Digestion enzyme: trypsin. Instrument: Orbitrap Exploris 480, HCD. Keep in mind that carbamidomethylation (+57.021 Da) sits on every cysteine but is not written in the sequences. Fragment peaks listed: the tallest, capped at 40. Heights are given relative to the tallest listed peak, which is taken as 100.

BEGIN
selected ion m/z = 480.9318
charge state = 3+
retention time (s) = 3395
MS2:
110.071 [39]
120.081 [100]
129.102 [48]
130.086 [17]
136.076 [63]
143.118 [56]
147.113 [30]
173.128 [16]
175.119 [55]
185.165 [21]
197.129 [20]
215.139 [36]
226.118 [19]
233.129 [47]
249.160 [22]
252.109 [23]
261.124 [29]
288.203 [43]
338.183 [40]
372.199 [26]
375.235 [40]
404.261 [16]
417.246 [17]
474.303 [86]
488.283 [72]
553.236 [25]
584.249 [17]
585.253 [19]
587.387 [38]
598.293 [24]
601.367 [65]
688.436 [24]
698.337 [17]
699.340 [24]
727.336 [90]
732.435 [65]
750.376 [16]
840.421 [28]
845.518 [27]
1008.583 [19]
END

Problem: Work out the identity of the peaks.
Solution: 175.119 (y1), 288.203 (y2), 417.246 (y3), 488.283 (y4), 601.367 (y5), 372.199 (b3), 598.293 (b5), 727.336 (b6), 840.421 (b7), 699.340 (a6)

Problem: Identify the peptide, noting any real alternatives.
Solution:
1. SRQPEEILAEIR, 99%
Another precursor seems to contribute: NHVDSMATLVSIR (3+, m/z 481.59): 252.109 (b2), 375.235 (y3), 474.303 (y4), 553.236 (b5), 587.387 (y5), 688.436 (y6)